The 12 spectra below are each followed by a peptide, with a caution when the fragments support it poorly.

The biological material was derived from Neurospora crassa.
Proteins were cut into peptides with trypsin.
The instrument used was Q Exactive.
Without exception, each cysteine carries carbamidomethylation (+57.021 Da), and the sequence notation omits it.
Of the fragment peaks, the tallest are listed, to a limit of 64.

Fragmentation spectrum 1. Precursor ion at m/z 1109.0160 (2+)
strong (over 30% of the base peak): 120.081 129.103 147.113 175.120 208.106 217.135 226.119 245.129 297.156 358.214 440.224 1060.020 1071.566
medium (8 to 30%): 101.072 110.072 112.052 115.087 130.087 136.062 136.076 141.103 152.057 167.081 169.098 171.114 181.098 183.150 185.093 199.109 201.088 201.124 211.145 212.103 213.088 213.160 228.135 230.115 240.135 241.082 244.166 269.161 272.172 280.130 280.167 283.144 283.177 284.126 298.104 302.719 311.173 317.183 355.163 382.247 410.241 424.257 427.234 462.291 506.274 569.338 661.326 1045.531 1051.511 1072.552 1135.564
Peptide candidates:
* AS(+79.97)GLLSSAAAEGNMAEDVTTLK via the M+1 peak (less likely)
* ASGLLSSAAAEGNMAEDVT(+79.97)TLK via the M+1 peak (less likely)
* ASGLLS(+79.97)SAAAEGNMAEDVTTLK via the M+1 peak (less likely)
* ASGLLSS(+79.97)AAAEGNMAEDVTTLK via the M+1 peak (less likely)
The peaks do not settle the modification site.
Peak annotations (best match):
147.11  y1
462.29  y4
129.10  y1-H2O
130.09  y1-NH3
311.17  b4-H3PO4
424.26  b5-H3PO4

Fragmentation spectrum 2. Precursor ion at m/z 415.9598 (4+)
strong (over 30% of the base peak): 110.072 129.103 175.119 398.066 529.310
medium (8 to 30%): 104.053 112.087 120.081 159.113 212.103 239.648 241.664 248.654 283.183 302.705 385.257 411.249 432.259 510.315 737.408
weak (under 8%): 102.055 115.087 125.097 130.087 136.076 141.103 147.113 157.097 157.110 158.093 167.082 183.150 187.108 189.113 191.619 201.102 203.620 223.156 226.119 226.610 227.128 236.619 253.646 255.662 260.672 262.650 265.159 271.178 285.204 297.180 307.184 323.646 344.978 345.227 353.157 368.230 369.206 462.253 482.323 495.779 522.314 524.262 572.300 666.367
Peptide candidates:
* RKS(+79.97)SMPNLHPSGIR via the M+1 peak (about even)
* RKSS(+79.97)MPNLHPSGIR via the M+1 peak (about even)
The peaks do not settle the modification site.
Peak annotations (best match):
175.12  y1
345.23  y3
432.26  y4
529.31  y5
265.16  y5^2
666.37  y6
495.78  y9^2
285.20  b2
157.11  y1-H2O
158.09  y1-NH3
271.18  y2-NH3
572.30  b5-H3PO4
104.05  M immonium
110.07  H immonium
112.09  R-NH3 immonium

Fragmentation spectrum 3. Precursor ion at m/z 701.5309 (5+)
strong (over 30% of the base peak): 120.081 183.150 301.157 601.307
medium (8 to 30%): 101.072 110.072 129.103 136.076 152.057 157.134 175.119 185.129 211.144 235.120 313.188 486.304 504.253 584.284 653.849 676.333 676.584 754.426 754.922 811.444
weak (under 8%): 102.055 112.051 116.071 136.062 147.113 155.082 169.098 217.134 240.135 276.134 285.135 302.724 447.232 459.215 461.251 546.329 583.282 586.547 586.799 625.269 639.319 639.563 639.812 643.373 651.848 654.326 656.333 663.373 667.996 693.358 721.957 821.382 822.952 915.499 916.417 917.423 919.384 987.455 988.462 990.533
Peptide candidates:
* AIQFGFDES(+79.97)PAITHSTPHAAGS(+79.97)VPIPIPGSNAR via the M+1 peak (less likely)
* AIQFGFDES(+79.97)PAITHST(+79.97)PHAAGSVPIPIPGSNAR via the M+1 peak (less likely)
* AIQFGFDESPAITHST(+79.97)PHAAGS(+79.97)VPIPIPGSNAR via the M+1 peak (less likely)
* AIQFGFDES(+79.97)PAITHS(+79.97)TPHAAGSVPIPIPGSNAR via the M+1 peak (less likely)
The peaks do not settle the modification site.
Peak annotations (best match):
175.12  y1
447.23  y4
504.25  y5
601.31  y6
301.16  y6^2
811.44  y8
185.13  b2
313.19  b3
584.28  y6-NH3
157.13  a2
155.08  PG internal
169.10  PA internal
183.15  PI-CO internal
211.14  PI internal
235.12  PH internal
276.13  QF internal
101.07  Q immonium
102.06  E immonium
110.07  H immonium
120.08  F immonium

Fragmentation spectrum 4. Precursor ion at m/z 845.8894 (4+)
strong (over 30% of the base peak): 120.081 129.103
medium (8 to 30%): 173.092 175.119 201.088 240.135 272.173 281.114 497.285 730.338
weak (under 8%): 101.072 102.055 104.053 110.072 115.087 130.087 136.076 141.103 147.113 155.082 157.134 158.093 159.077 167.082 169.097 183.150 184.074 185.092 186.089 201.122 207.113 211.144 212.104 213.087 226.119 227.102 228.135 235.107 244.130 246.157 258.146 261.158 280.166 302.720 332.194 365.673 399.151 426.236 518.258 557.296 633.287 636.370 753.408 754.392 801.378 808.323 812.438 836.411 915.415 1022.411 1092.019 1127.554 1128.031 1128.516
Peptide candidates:
* FSSQLSNRPSAERLDYFS(+79.97)DAINAPDADANK via the M+1 peak (less likely)
* FSS(+79.97)QLSNRPSAERLDYFSDAINAPDADANK via the M+1 peak (less likely)
* FSSQLS(+79.97)NRPSAERLDYFSDAINAPDADANK via the M+1 peak (less likely)
* FSSQLSNRPS(+79.97)AERLDYFSDAINAPDADANK via the M+1 peak (less likely)
The peaks do not settle the modification site.
Peak annotations (best match):
147.11  y1
261.16  y2
332.19  y3
518.26  y5
633.29  y6
730.34  y7
365.67  y7^2
801.38  y8
915.42  y9
235.11  b2
129.10  y1-H2O
130.09  y1-NH3
244.13  y2-NH3
836.41  b15-NH3^2
1092.02  b19-H3PO4^2
207.11  a2
399.15  PDAD internal
101.07  Q immonium
102.06  E immonium
120.08  F immonium
136.08  Y immonium

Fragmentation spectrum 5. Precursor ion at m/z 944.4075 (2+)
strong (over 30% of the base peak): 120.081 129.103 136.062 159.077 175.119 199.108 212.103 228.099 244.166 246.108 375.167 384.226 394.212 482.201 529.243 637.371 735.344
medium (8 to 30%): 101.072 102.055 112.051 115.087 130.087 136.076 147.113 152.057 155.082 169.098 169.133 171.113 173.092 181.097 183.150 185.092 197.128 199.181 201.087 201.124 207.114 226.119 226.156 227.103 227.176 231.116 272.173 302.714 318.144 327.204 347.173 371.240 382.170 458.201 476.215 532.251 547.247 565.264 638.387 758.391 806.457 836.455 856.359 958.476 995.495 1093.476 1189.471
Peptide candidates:
* TGSFTALGYSS(+79.97)PGVGT(+79.97)PK via the M+1 peak (about even)
* TGSFTALGY(+79.97)SSPGVGT(+79.97)PK via the M+1 peak (less likely)
* TGSFTALGYS(+79.97)SPGVGT(+79.97)PK via the M+1 peak (less likely)
* TGSFT(+79.97)ALGYSSPGVGT(+79.97)PK via the M+1 peak (less likely)
The peaks do not settle the modification site.
Peak annotations (best match):
147.11  y1
244.17  y2
482.20  y4
735.34  y7
159.08  b2
246.11  b3
565.26  b6
129.10  y1-H2O
130.09  y1-NH3
226.16  y2-H2O
327.20  y3-H3PO4
384.23  y4-H3PO4
637.37  y7-H3PO4
856.36  y16-NH3^2
228.10  b3-H2O
375.17  b4-H2O
476.22  b5-H2O
547.25  b6-H2O
120.08  F immonium
136.08  Y immonium

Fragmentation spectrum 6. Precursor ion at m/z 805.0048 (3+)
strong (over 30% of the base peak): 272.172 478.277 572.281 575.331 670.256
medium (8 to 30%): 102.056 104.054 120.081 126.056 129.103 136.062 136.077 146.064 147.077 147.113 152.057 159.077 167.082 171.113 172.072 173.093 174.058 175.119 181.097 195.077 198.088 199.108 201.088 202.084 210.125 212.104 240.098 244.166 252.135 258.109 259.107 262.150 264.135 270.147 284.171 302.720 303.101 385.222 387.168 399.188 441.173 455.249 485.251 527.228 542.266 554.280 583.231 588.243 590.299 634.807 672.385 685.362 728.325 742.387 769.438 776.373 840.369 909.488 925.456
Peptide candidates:
* SSTGGSFYDPTAEASNGISGSS(+79.97)PR via the M+1 peak (more likely than not)
* SSTGGSFYDPTAEASNGISGS(+79.97)SPR via the M+1 peak (less likely)
The peaks do not settle the modification site.
Peak annotations (best match):
175.12  y1
272.17  y2
670.26  y6
840.37  y8
485.25  y5-H3PO4
572.28  y6-H3PO4
685.36  y7-H3PO4
742.39  y8-H3PO4
258.11  b3-H2O
147.08  a2
202.08  GGS internal
252.14  PTA-H2O internal
270.15  PTA internal
399.19  PTAE internal
102.06  E immonium
120.08  F immonium
136.08  Y immonium

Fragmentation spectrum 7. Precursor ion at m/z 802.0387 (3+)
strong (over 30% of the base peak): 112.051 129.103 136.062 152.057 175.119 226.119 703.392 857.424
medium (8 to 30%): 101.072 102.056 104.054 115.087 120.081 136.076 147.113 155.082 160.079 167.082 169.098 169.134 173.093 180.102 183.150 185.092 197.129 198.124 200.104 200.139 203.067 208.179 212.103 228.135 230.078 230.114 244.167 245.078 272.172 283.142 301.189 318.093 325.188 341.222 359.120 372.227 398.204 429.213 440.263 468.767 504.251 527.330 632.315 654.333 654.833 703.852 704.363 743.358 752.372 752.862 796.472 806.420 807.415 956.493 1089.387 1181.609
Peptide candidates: unassigned

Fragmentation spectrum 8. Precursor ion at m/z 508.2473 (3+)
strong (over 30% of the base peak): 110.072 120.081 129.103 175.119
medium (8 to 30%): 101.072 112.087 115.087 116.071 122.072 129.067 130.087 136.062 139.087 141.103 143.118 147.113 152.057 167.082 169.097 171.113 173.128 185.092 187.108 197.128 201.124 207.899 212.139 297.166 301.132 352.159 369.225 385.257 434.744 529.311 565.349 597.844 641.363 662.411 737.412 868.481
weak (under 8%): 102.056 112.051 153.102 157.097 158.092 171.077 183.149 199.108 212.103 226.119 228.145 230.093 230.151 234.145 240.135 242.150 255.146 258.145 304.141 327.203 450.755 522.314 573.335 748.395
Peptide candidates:
* KGS(+79.97)VM(+15.99)SVGSAHPLR via the M+1 peak (about even)
* KGSVM(+15.99)S(+79.97)VGSAHPLR via the M+1 peak (less likely)
The peaks do not settle the modification site.
Peak annotations (best match):
175.12  y1
385.26  y3
522.31  y4
737.41  y7
158.09  y1-NH3
169.10  b2-NH3
255.15  b3-H3PO4
110.07  H immonium
112.09  R-NH3 immonium

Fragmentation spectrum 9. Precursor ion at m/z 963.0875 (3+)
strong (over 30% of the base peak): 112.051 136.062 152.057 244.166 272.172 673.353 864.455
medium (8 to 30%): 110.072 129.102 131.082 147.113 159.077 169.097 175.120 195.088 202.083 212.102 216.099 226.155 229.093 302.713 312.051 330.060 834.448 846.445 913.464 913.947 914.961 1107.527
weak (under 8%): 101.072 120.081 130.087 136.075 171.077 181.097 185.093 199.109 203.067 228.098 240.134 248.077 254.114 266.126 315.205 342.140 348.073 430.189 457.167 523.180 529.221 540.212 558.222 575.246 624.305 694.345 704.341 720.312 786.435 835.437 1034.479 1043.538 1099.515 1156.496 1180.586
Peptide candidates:
* SASNNTPGNNYSSSNIHS(+79.97)STLPSSSAPK via the M+1 peak (less likely)
* SASNNTPGNNYSSSNIHSS(+79.97)TLPSSSAPK via the M+1 peak (less likely)
* SASNNTPGNNYSSSNIHSST(+79.97)LPSSSAPK via the M+1 peak (less likely)
The peaks do not settle the modification site.
Peak annotations (best match):
147.11  y1
244.17  y2
315.21  y3
673.35  y7
786.44  y8
159.08  b2
575.25  b6
129.10  y1-H2O
130.09  y1-NH3
226.16  y2-H2O
1043.54  y11-H3PO4
1180.59  y12-H3PO4
1107.53  y22-H3PO4^2
228.10  b3-H2O
342.14  b4-H2O
457.17  b5-NH3
558.22  b6-NH3
131.08  a2
110.07  H immonium
136.08  Y immonium

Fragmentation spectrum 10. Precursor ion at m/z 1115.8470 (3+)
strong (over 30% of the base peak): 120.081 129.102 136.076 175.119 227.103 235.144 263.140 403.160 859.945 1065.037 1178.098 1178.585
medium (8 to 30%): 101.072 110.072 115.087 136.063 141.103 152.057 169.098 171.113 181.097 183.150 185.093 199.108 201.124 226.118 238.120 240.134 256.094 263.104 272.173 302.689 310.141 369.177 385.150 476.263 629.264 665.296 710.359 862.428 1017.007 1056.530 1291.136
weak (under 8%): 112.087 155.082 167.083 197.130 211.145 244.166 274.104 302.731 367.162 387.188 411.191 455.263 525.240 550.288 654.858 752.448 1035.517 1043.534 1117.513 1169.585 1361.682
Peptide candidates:
* YVFDGT(+79.97)PEPEPPTDLQNTPFRPSQPMFR via the M+2 peak (highly likely)
Modified residues: phosphorylation on T6
Share of listed intensity explained: 57%
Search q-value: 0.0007
Peak annotations:
175.12  y1
550.29  y4
862.43  y7
859.95  y14^2
1065.04  y18^2
1178.10  y20^2
1291.14  y22^2
263.14  b2
525.24  b4
1056.53  y18-NH3^2
1169.59  y20-NH3^2
665.30  b6-H3PO4
235.14  a2
167.08  PS-H2O internal
171.11  PT-CO internal
181.10  PT-H2O internal
185.09  PS internal
199.11  PT internal
226.12  QP internal
227.10  PE internal
263.10  FD internal
411.19  PPTD internal
101.07  Q immonium
112.09  R-NH3 immonium
120.08  F immonium
136.08  Y immonium

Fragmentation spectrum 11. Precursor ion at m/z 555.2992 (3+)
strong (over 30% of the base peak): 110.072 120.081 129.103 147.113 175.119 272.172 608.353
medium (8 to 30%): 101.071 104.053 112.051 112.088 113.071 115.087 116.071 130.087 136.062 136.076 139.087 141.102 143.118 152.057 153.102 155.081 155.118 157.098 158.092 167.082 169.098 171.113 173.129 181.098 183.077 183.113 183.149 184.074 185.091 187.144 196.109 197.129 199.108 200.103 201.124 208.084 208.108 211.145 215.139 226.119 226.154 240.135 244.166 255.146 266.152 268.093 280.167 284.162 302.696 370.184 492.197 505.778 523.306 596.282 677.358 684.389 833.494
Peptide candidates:
* RS(+79.97)PAPIQPKPAAPPR via the M+1 peak (less likely)
Peak annotations:
175.12  y1
272.17  y2
608.35  y6
833.49  y8
492.20  b4
158.09  y1-NH3
255.15  y2-NH3
101.07  Q immonium
112.09  R-NH3 immonium

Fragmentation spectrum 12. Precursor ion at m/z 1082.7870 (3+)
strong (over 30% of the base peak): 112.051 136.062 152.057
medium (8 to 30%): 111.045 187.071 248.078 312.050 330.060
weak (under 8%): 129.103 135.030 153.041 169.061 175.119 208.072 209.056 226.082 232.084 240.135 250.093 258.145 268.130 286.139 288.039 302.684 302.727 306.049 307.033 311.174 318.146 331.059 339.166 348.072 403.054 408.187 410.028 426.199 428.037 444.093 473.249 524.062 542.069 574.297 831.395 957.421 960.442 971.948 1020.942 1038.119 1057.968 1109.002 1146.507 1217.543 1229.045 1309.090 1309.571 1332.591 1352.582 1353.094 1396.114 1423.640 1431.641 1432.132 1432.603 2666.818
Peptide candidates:
* EGVASSGSQETGDAGRKS(+79.97)EDAGEEGAETPNSR via the M+1 peak (highly likely)
Modified residues: phosphorylation on S18
Share of listed intensity explained: 17%
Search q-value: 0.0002
Peak annotations:
175.12  y1
473.25  y4
574.30  y5
831.40  y8
960.44  y9
1146.51  y11
1217.54  y12
1332.59  y13
1020.94  y19^2
187.07  b2
286.14  b3
971.95  y19-H3PO4^2
1057.97  y21-H3PO4^2
1309.09  y26-H3PO4^2
1352.58  y27-H3PO4^2
1396.11  y28-H3PO4^2
1431.64  y29-H3PO4^2
169.06  b2-H2O
268.13  b3-H2O
339.17  b4-H2O
426.20  b5-H2O
258.15  a3
1353.09  y27-H3PO4^2+i
1432.13  y29-H3PO4^2+i